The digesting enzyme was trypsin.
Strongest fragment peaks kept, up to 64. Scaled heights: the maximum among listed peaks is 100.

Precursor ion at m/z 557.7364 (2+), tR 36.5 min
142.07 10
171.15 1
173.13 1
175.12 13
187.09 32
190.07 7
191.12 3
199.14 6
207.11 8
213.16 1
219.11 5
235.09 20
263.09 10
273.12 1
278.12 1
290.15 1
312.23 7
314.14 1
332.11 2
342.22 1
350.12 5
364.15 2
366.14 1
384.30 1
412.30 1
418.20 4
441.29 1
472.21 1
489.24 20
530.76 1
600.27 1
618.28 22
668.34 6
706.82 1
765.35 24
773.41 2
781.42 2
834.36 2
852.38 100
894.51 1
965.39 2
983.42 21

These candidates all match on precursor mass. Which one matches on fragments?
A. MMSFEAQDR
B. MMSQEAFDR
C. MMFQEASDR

The answer is A. Tally of matched b and y ions: 10 for A, 7 for B and 5 for C.

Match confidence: 99%
Fragment assignments:
ion	m/z
y1	175.12
a2	235.09
b2	263.09
y2-NH3	273.12
y2	290.15
b3-H2O	332.11
b3	350.12
int. SFE	364.15
int. MSF	366.14
y3	418.20
y4-NH3	472.21
y4	489.24
y5-H2O	600.27
y5	618.28
y6	765.35
y7	852.38
y8	983.42